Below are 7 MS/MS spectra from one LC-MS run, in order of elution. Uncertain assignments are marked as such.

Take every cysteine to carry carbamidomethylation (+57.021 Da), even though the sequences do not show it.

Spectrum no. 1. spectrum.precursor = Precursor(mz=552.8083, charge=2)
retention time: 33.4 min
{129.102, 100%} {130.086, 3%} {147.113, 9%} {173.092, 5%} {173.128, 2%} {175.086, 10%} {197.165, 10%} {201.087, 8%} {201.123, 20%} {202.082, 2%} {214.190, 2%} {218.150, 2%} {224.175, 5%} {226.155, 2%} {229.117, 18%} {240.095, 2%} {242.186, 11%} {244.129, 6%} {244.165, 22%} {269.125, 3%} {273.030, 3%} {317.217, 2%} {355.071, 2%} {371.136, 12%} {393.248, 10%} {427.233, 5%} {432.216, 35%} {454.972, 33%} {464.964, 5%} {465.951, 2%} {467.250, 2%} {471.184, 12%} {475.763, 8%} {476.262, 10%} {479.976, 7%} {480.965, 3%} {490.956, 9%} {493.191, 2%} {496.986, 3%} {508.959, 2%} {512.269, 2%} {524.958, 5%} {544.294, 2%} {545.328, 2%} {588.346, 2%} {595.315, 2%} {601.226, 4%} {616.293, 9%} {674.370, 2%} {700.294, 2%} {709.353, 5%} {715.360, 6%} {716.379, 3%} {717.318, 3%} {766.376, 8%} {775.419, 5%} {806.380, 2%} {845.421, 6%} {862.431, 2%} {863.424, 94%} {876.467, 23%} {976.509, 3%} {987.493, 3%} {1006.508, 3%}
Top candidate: KIPGNSN[Deamidated]FVK [leaning, 75%]; KIPGN[Deamidated]SNFVK [doubtful, 15%]
Fragment assignments for the first candidate: 129.102 y1-H2O, 130.086 y1-NH3, 147.113 y1, 214.190 a2, 224.175 b2-H2O, 242.186 b2, 269.125 internal PGN, 393.248 y3, 432.216 y8 2+, 471.184 internal PGNSN[Deamidated], 544.294 p-NH3 2+, 709.353 y6, 766.376 y7, 845.421 y8-H2O, 863.424 y8, 976.509 y9

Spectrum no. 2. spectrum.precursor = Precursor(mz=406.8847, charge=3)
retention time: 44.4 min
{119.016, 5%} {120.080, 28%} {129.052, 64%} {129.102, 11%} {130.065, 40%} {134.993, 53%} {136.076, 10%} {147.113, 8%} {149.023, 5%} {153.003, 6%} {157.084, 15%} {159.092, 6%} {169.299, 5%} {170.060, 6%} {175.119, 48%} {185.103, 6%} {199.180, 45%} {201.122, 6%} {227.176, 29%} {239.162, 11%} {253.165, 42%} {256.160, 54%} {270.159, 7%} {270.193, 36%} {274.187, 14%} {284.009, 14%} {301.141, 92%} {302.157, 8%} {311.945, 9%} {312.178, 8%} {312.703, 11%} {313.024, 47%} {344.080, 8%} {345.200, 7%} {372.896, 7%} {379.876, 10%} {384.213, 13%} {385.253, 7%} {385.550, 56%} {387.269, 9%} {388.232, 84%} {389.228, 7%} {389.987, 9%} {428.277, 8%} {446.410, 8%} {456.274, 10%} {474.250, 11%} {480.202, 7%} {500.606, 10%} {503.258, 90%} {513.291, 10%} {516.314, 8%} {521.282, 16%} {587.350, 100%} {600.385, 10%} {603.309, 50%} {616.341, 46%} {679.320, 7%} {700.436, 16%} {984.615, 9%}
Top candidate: LRWM[Oxidation]LDNVR [confident, 99%]
Elemental formula: C53H87N17O14S
Bond coverage: 7 of 8
Fragment assignments: 159.092 imm(W), 175.119 y1, 253.165 b2-NH3, 270.193 b2, 274.187 y2, 302.157 b4 2+, 385.550 p-CH4SO 3+, 388.232 y3, 428.277 a3, 456.274 b3, 503.258 y4, 603.309 b4, 616.341 y5

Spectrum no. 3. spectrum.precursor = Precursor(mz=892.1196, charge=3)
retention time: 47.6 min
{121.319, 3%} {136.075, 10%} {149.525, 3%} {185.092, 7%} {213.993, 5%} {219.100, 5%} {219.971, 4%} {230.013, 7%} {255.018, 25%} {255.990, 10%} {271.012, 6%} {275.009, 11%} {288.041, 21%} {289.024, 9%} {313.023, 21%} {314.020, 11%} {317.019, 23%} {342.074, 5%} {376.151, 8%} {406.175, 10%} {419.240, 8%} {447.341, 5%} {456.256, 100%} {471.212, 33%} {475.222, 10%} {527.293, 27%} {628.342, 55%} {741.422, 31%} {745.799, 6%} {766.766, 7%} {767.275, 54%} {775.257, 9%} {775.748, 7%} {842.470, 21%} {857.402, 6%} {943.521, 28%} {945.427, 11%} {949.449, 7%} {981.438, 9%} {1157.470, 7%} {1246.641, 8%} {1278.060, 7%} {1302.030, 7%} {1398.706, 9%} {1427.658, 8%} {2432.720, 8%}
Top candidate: PAHLLQDDISSSYTTTTTITAPPSR via the M+1 peak [fairly confident, 90%]
Elemental formula: C115H185N31O42
Bond coverage: 8 of 24
Fragment assignments: 136.075 imm(Y), 185.092 internal PS, 419.240 b4, 456.256 y4, 527.293 y5, 628.342 y6, 741.422 y7, 842.470 y8, 857.402 b16-NH3 2+, 943.521 y9, 1427.658 b13

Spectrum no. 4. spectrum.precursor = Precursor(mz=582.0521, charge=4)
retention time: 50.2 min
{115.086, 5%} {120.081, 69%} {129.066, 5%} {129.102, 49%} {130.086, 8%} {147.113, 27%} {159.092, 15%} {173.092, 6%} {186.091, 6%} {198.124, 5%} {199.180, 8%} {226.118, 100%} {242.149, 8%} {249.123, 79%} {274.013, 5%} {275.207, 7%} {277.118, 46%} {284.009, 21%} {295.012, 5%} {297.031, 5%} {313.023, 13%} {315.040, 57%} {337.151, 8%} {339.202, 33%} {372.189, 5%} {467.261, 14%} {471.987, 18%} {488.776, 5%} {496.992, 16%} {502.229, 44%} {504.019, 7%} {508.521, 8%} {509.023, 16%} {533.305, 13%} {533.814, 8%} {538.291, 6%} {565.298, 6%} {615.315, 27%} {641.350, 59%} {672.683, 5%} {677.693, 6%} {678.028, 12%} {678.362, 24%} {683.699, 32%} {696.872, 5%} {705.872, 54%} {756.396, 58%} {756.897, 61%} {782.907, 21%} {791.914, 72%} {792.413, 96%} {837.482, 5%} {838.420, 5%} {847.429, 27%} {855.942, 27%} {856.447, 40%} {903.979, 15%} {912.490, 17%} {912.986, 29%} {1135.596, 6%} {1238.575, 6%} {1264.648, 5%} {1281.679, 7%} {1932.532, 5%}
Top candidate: FEPQIQATESEIRYATWKK [confident, 99%]
Elemental formula: C106H161N27O32
Bond coverage: 9 of 18
Fragment assignments: 120.081 imm(F), 129.102 y1-H2O, 130.086 y1-NH3, 147.113 y1, 159.092 imm(W), 173.092 internal AT, 198.124 internal PQ-CO, 226.118 internal PQ, 242.149 internal QI, 249.123 a2, 275.207 y2, 277.118 b2, 339.202 internal PQI, 467.261 internal PQIQ, 502.229 b4, 615.315 b5, 641.350 y10 2+, 683.699 y17 3+, 696.872 y11-H2O 2+, 705.872 y11 2+, 756.396 y12 2+, 756.897 y12 2+ isotope, 782.907 y13-H2O 2+, 791.914 y13 2+, 792.413 y13 2+ isotope, 847.429 y14-NH3 2+, 855.942 y14 2+, 856.447 y14 2+ isotope, 903.979 y15-NH3 2+, 912.490 y15 2+, 912.986 y15 2+ isotope

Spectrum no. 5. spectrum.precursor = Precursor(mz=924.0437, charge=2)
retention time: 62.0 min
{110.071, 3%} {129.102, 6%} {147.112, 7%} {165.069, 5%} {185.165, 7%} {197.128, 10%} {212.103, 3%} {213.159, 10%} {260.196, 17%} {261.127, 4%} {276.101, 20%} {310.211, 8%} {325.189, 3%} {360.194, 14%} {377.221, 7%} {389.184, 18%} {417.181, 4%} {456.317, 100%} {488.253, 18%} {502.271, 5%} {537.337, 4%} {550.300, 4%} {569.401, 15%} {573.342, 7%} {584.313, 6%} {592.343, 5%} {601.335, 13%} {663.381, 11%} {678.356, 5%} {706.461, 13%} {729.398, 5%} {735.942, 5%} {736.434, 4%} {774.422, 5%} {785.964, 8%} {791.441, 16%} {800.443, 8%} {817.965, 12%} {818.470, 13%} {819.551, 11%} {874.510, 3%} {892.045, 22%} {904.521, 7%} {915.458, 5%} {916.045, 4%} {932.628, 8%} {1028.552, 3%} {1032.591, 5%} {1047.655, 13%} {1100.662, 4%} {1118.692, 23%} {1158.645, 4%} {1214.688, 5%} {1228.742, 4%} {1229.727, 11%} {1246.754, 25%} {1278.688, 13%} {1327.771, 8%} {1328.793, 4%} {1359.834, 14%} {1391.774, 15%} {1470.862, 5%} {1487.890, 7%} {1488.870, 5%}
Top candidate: VLM[Oxidation]QLQADILHIPVIK [confident, 99%]
Elemental formula: C85H147N21O22S
Bond coverage: 14 of 15
Fragment assignments: 110.071 imm(H), 129.102 y1-H2O, 147.112 y1, 185.165 a2, 197.128 internal PV, 213.159 b2, 260.196 y2, 261.127 internal LM[Oxidation], 276.101 internal M[Oxidation]Q, 310.211 internal IPV, 360.194 b3, 389.184 internal LM[Oxidation]Q, 456.317 y4, 488.253 b4, 502.271 internal LM[Oxidation]QL, 537.337 b5-CH4SO, 569.401 y5, 573.342 a5, 584.313 b5-NH3, 601.335 b5, 706.461 y6, 729.398 b6, 735.942 y13-NH3 2+, 736.434 b7-CH4SO, 785.964 y14-CH4SO 2+, 817.965 y14 2+, 818.470 y14 2+ isotope, 819.551 y7, 874.510 y15 2+, 892.045 p-CH4SO 2+, 915.458 b8, 932.628 y8, 1028.552 b9, 1047.655 y9, 1118.692 y10, 1214.688 b11-CH4SO, 1228.742 y11-H2O, 1229.727 y11-NH3, 1246.754 y11, 1278.688 b11, 1327.771 b12-CH4SO, 1359.834 y12, 1391.774 b12, 1470.862 y13-NH3, 1487.890 y13

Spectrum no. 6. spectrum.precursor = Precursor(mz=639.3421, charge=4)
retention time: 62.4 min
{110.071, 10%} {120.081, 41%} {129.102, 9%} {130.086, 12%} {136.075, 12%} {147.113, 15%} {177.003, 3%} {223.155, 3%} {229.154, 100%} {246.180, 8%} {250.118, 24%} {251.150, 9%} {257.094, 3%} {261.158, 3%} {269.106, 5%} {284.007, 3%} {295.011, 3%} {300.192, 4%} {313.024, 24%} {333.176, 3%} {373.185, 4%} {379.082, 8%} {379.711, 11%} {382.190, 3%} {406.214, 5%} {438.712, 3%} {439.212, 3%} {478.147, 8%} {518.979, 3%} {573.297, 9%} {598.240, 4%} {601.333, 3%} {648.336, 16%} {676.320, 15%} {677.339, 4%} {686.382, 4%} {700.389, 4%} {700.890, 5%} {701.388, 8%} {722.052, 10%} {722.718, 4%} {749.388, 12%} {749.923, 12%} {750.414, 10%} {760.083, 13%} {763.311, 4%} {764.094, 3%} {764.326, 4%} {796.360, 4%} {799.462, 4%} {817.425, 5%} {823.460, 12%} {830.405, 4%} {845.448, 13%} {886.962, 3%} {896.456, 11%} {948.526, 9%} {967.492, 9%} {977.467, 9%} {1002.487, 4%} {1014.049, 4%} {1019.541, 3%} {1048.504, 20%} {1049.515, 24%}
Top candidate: NYIHMHLFVSFMLRATSIFVK [fairly confident, 90%]
Elemental formula: C121H184N30O27S2
Bond coverage: 9 of 20
Fragment assignments: 110.071 imm(H), 120.081 imm(F), 129.102 y1-H2O, 130.086 y1-NH3, 136.075 imm(Y), 147.113 y1, 223.155 internal IH-CO, 229.154 y2-NH3, 246.180 y2, 250.118 a2, 251.150 internal IH, 261.158 internal LF, 269.106 internal HM, 373.185 b3-H2O, 382.190 internal IHM, 700.389 y12 2+, 700.890 y12 2+ isotope, 722.052 y18 3+, 749.923 y13 2+, 796.360 b6, 823.460 y14 2+, 948.526 y16 2+, 1014.049 y17 2+

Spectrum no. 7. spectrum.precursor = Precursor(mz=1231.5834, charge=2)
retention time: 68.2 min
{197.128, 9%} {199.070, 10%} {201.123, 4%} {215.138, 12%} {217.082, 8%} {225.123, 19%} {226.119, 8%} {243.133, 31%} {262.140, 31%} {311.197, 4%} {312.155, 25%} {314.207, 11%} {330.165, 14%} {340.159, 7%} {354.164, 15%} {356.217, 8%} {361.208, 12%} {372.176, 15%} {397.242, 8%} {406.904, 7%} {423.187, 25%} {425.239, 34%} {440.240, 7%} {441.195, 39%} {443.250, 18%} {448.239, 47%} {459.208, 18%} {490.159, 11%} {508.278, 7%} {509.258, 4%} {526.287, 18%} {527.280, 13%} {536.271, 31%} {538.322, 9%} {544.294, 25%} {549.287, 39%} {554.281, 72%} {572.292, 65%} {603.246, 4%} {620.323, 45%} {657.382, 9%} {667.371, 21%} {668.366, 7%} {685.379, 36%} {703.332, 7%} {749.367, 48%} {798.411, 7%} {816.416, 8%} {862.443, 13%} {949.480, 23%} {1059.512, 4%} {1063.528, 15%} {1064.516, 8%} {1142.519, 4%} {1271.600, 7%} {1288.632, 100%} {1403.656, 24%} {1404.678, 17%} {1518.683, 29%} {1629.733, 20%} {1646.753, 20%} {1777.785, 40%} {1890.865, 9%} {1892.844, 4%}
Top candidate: ELESLIMQDDPQNSIEATSVDK [confident, 99%]
Elemental formula: C102H168N26O42S
Bond coverage: 19 of 21
Fragment assignments: 199.070 internal ES-H2O, 201.123 internal SL, 215.138 a2, 217.082 internal ES, 225.123 b2-H2O, 226.119 internal PQ, 243.133 b2, 262.140 y2, 312.155 internal LES-H2O, 314.207 internal SLI, 330.165 internal LES, 340.159 internal PQN, 354.164 b3-H2O, 361.208 y3, 372.176 b3, 441.195 b4-H2O, 443.250 internal LESL, 448.239 y4, 459.208 b4, 490.159 internal MQDD, 544.294 a5, 549.287 y5, 554.281 b5-H2O, 572.292 b5, 620.323 y6, 657.382 a6, 667.371 b6-H2O, 685.379 b6, 749.367 y7, 798.411 b7-H2O, 816.416 b7, 862.443 y8, 949.480 y9, 1059.512 b9, 1063.528 y10, 1271.600 b11, 1288.632 y12, 1403.656 y13, 1518.683 y14, 1629.733 y15-NH3, 1646.753 y15, 1777.785 y16, 1890.865 y17

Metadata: Sample from Homo sapiens. Peptides were produced with trypsin as the protease. The peptide ions were fragmented by HCD.